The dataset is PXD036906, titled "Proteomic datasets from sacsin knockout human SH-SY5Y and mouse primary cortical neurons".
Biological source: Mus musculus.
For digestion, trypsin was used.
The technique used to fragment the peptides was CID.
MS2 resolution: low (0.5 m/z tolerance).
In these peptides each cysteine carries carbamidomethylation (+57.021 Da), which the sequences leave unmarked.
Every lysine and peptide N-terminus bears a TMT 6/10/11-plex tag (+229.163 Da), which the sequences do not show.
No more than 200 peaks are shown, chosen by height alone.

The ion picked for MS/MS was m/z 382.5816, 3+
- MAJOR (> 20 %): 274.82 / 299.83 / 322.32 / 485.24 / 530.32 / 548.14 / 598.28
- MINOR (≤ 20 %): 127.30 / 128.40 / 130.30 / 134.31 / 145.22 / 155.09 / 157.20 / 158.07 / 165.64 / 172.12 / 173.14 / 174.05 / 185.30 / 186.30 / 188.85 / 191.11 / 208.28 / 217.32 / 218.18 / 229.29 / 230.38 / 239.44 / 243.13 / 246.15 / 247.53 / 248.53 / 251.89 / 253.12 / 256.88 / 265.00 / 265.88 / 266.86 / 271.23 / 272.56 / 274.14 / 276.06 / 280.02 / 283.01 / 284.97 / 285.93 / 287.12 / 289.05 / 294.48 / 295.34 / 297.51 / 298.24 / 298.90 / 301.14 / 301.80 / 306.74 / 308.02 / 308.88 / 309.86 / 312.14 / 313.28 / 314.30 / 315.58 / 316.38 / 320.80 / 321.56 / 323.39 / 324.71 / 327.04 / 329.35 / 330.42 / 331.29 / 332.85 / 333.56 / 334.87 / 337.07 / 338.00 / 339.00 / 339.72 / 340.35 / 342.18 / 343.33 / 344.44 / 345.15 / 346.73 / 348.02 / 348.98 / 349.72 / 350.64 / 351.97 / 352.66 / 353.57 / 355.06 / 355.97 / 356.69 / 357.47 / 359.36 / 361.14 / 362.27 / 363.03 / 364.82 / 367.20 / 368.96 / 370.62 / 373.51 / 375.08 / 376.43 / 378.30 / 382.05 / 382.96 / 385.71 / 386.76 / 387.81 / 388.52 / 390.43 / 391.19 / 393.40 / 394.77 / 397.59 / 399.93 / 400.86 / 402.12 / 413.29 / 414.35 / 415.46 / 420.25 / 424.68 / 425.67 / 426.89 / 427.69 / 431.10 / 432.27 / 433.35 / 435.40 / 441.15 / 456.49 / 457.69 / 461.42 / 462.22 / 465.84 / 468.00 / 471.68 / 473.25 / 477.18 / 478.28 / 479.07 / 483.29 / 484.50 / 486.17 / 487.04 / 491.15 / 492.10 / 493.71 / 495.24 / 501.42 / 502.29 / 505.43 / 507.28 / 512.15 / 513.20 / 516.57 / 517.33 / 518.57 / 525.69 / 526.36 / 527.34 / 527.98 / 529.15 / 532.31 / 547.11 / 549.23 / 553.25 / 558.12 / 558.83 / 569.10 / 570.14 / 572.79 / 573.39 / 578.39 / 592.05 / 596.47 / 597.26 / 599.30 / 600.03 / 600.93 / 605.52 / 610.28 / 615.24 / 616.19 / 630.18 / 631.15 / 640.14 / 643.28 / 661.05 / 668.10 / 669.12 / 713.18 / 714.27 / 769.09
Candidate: ALAVEGK - 0.90
Modified residues: only the fixed ones
Formula: C46[13C]8H94N10[15N]2O14
Explained intensity: 29%
Bond coverage: 4 of 6
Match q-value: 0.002
Precursor neutral mass: 1144.723 Da
Order taken from the database: A1-L2, V4-E5
Assignments: 485.24 -> b_3+ | 322.32 -> y_4-H2O++ | 331.29 -> y_4++ | 376.43 -> y_1+ | 486.17 -> b_3+ iso1 | 433.35 -> y_2+ | 357.47 -> b_5++ | 367.20 -> y_5++ | 414.35 -> b_2+ | 415.46 -> b_2+ iso1